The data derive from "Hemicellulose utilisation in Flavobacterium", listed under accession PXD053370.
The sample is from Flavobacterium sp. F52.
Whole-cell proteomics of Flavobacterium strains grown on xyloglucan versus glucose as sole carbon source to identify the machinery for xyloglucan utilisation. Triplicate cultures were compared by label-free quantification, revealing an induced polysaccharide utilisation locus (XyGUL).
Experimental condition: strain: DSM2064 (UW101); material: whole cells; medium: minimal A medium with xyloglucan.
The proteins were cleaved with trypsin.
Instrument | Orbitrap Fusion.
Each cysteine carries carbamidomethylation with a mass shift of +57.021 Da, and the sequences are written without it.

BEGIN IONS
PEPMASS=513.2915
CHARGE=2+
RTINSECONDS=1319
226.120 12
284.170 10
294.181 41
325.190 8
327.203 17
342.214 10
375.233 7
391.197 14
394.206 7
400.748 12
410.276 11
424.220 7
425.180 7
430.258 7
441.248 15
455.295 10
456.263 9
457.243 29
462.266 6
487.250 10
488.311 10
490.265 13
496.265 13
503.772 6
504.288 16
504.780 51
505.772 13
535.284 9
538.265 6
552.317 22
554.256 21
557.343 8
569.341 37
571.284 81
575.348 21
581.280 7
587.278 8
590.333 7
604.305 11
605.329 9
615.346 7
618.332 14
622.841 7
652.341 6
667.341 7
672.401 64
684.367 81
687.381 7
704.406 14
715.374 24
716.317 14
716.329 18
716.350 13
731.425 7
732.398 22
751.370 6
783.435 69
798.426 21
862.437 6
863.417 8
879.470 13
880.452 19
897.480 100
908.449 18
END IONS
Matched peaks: {"y2 +FK": 294.181, "y3 +Y": 457.243, "y4 +N": 571.284, "y5 +I": 684.367, "y6 +V": 783.435, "y7 +N": 897.480, "b3 +KNV": 342.214, "b4 +I": 455.295, "b5 +N": 569.341, "b6 +Y": 732.398, "b7 +F": 879.470, "y4-NH3": 554.256, "y5-NH3": 667.341, "y7-NH3": 880.452, "b2-NH3": 226.120, "b3-NH3": 325.190, "b5-NH3": 552.317, "b6-NH3": 715.374, "b7-NH3": 862.437, "a6": 704.406, "precursor-H2O 2+": 504.288, "precursor-NH3 2+": 504.780, "NVI internal": 327.203, "INY internal": 391.197, "NYF internal": 425.180, "VINY internal": 490.265, "INYF internal": 538.265}
Ranked matches: {"KNVINYFK": "high"}
PTMs: none
Monoisotopic mass: 1024.5706 Da
Precursor error: -2.1 ppm
Bond coverage: 7 of 7
Residues whose order the peaks leave open: none